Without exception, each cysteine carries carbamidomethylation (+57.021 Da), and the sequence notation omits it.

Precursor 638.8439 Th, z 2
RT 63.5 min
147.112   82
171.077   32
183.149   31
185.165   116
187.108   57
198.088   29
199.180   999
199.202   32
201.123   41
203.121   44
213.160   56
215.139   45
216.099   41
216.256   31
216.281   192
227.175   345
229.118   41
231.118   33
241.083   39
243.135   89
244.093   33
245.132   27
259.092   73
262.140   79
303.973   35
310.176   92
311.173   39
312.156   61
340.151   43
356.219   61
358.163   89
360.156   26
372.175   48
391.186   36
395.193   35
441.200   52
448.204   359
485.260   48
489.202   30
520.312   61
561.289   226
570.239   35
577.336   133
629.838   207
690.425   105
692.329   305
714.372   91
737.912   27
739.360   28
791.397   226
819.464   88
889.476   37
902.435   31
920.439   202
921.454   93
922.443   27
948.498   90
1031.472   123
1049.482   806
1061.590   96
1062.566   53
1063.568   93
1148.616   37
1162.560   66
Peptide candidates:
  QSLEELGPIYK 99%
Molecular formula: C58H93N13O19 | Calculated monoisotopic mass: 1275.6711 Da | Precursor error: +1.7 ppm | Intensity explained: 18% | Protein match: DIRAS family GTPase 1 (DIRAS1, A0AAA9RW90) | Species: Bos taurus | Measured neutral mass: 1275.673 Da
Matched peaks: 147.112 [y1]; 310.176 [y2]; 520.312 [y4]; 577.336 [y5]; 690.425 [y6]; 819.464 [y7]; 948.498 [y8]; 1061.590 [y9]; 1148.616 [y10]; 216.099 [b2]; 198.088 [b2-H2O]; 311.173 [b3-H2O]; 312.156 [b3-NH3]; 441.200 [b4-NH3]; 570.239 [b5-NH3]; 739.360 [b7-H2O]; 629.838 [prec-H2O++]
Apparently also in the isolation window: LIEEVMIGEDK, 2+, precursor 638.33. Ions: 227.175 [b2]; 262.140 [y2]; 356.219 [b3]; 391.186 [y3]; 448.204 [y4]; 485.260 [b4]; 561.289 [y5]; 692.329 [y6]; 791.397 [y7]; 920.439 [y8]; 1049.482 [y9]; 1162.560 [y10]

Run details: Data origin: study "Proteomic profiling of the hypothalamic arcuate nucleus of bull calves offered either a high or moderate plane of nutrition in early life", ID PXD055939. The biological material was derived from Bos taurus. Digest: trypsin. The fragmentation method was HCD, and the measurements were made on Q Exactive HF.